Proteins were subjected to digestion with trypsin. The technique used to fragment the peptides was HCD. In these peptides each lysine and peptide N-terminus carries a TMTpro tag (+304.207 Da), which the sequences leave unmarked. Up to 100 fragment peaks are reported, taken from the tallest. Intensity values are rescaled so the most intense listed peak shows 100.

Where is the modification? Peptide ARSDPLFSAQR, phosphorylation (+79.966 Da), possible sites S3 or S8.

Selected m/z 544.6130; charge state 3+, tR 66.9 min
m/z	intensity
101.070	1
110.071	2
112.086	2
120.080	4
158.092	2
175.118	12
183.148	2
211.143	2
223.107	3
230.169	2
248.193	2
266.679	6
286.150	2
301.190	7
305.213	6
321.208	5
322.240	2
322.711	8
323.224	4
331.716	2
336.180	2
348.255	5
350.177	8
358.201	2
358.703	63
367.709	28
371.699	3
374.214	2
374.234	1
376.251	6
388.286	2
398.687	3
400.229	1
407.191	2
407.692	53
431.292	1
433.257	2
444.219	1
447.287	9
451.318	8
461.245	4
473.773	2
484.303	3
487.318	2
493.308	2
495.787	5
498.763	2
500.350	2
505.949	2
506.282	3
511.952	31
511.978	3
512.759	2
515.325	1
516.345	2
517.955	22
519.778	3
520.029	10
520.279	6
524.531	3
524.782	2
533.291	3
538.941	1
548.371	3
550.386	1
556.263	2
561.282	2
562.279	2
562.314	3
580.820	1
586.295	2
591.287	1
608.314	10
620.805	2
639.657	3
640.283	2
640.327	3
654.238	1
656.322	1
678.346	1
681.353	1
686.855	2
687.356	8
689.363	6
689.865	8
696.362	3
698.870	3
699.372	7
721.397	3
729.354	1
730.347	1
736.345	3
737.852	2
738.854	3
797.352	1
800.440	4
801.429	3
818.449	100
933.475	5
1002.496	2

Ion evidence (b4^2+ at 407.692, y5 at 608.314 and y7 at 818.449) fits S3, not S8. Site: S3. Peptide: ARS(+79.97)DPLFSAQR.

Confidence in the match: very strong, 99%
Annotated peaks: 175.118 y1; 374.214 y3; 461.245 y4; 608.314 y5; 721.397 y6; 818.449 y7; 933.475 y8; 376.251 b1; 266.679 b2^2+; 350.177 b3^2+; 407.692 b4^2+; 512.759 b6^2+; 586.295 b7^2+; 729.354 b10^2+; 158.092 y1-NH3; 286.150 y2-NH3; 444.219 y4-NH3; 591.287 y5-NH3; 800.440 y7-H2O; 801.429 y7-NH3; 1002.496 y9-H3PO4; 515.325 b2-NH3; 301.190 b3-H3PO4^2+; 797.352 b4-NH3; 358.703 b4-H3PO4^2+; 398.687 b4-H2O^2+; 580.820 b8-H3PO4^2+; 620.805 b8-H2O^2+; 656.322 b9-H2O^2+; 348.255 a1; 511.952 prec-H3PO4^3+; 183.148 internal-PL-CO; 211.143 internal-PL; 101.070 imm. Q; 112.086 imm. R-NH3; 120.080 imm. F; 305.213 cleaved tag